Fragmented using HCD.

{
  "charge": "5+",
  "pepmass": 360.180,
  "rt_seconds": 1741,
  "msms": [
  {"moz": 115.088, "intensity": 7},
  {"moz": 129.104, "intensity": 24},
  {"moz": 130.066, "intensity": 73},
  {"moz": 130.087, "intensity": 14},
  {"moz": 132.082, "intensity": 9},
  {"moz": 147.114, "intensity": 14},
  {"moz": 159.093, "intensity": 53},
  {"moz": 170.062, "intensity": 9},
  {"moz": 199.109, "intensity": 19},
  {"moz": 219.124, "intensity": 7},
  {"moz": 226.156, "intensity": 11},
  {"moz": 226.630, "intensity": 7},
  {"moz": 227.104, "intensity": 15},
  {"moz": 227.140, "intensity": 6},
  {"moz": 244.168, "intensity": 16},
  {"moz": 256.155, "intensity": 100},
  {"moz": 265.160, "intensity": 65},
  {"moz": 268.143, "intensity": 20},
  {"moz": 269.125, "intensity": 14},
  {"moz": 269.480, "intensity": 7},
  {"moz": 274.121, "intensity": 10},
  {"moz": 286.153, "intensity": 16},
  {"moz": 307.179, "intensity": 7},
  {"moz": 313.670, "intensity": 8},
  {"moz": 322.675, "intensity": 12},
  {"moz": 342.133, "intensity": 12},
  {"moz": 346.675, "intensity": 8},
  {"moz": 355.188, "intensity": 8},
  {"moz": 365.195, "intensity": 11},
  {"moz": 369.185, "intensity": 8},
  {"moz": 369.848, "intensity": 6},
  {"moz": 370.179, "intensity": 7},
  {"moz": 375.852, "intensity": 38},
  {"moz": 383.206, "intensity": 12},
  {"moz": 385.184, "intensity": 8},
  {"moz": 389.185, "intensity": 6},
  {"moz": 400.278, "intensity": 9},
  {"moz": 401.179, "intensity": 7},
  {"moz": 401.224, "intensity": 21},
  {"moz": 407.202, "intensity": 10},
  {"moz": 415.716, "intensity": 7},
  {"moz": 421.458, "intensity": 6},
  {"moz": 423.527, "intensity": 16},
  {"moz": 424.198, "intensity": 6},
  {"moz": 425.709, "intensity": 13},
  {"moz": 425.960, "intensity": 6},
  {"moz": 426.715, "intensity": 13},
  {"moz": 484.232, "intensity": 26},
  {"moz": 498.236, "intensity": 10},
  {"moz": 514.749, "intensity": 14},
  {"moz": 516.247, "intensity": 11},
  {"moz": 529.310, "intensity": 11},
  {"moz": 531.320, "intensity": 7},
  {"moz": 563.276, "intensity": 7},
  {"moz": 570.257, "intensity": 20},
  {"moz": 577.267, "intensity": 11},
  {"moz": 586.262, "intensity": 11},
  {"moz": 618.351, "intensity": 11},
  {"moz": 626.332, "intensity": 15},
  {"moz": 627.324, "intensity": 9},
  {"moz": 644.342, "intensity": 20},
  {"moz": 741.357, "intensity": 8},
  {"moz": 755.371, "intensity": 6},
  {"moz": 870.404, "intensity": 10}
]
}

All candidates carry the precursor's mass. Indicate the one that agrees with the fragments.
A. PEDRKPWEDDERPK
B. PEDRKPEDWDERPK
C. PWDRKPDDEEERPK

B, namely PEDRKPEDWDERPK. Matched ions (b and y): 15 for A, 17 for B and 6 for C.

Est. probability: 0.99
Peaks accounted for:
y1-H2O 129.10
y1-NH3 130.09
y1 147.11
imm(W) 159.09
a2 199.11
y2-H2O 226.16
b2 227.10
y2-NH3 227.14
y2 244.17
y4-H2O^2 256.16
y4^2 265.16
int ER-H2O 268.14
int ER 286.15
b5^2 313.67
y5^2 322.68
b3 342.13
int ERP-H2O 365.20
int ERP 383.21
b9^3 385.18
int EDR 401.18
y6-NH3^2 407.20
y6^2 415.72
b10^3 423.53
b7^2 426.72
b8^2 484.23
b4 498.24
y4 529.31
b9^2 577.27
b5 626.33
y5 644.34